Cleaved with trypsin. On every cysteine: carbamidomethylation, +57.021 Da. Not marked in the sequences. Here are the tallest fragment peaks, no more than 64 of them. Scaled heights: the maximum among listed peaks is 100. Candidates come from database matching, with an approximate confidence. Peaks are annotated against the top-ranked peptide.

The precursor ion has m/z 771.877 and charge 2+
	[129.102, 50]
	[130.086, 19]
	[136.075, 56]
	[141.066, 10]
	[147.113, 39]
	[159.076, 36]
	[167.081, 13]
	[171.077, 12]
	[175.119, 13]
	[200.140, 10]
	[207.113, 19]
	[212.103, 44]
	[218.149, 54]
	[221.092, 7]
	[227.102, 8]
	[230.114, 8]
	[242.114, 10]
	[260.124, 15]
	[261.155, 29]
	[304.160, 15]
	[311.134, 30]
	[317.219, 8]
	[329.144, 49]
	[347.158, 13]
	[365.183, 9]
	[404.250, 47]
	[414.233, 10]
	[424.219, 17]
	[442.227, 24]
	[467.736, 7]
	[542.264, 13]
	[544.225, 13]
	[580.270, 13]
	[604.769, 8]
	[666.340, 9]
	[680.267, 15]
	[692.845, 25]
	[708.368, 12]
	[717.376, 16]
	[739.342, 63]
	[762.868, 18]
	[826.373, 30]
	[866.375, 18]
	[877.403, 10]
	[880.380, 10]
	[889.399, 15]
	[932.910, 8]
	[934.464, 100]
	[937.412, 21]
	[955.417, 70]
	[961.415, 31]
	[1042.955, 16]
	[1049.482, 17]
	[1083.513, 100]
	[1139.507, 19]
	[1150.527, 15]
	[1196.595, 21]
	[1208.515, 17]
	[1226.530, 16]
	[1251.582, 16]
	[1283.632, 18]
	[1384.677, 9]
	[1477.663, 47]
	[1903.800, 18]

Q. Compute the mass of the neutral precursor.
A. M = (m/z − 1.00728) × 2 = 1541.739 Da.

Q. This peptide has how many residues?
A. The peptide is 14 residues long.

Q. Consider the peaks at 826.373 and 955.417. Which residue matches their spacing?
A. gap=129.044; residue=glutamate (E); residue mass=129.043

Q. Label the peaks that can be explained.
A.
- y1, 147.113
- y2, 218.149
- y3, 317.219
- y4, 404.250
- y6, 666.340
- y7, 826.373
- y8, 955.417
- y9, 1083.513
- y9^2, 542.264
- y10, 1196.595
- y11, 1283.632
- y12, 1384.677
- y12^2, 692.845
- b2, 159.076
- b3, 260.124
- b4, 347.158
- b7, 717.376
- b8, 877.403
- b10, 1139.507
- b11, 1226.530
- y1-H2O, 129.102
- y1-NH3, 130.086
- y2-H2O, 200.140
- y8-H2O, 937.412
- b2-H2O, 141.066
- b3-H2O, 242.114
- b4-H2O, 329.144
- b5-H2O, 442.227
- b11-H2O, 1208.515
- b11-H2O^2, 604.769
- precursor-H2O^2, 762.868

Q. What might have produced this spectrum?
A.
#1 SATSIKECFDSVAK (prob. 0.99)

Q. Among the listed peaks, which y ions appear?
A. y1, y2, y3, y4, y6, y7, y8, y9, y10, y11 and y12.